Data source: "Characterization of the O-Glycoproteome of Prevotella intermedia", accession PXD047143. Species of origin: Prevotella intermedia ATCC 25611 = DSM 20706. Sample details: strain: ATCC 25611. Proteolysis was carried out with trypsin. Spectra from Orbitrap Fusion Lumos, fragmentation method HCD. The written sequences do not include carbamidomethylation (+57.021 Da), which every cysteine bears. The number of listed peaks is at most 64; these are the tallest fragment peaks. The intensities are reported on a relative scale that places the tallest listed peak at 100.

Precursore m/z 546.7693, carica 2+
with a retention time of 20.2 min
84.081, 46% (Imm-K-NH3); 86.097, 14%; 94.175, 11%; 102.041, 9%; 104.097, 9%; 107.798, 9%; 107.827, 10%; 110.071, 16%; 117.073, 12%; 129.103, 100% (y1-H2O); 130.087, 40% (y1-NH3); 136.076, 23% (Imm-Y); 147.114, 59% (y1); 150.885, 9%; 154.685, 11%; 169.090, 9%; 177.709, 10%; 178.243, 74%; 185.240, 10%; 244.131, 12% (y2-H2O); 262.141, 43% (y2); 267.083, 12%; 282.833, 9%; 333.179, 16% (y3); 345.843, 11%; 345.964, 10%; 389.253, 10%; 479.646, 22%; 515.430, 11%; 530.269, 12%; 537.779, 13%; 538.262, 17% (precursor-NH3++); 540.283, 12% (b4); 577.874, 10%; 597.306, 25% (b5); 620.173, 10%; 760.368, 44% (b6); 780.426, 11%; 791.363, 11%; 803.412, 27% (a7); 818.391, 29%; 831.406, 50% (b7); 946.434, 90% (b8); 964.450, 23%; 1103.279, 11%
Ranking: {"[+26.0157]-VREEGYADK": "75%", "another sequence or form": "25%"}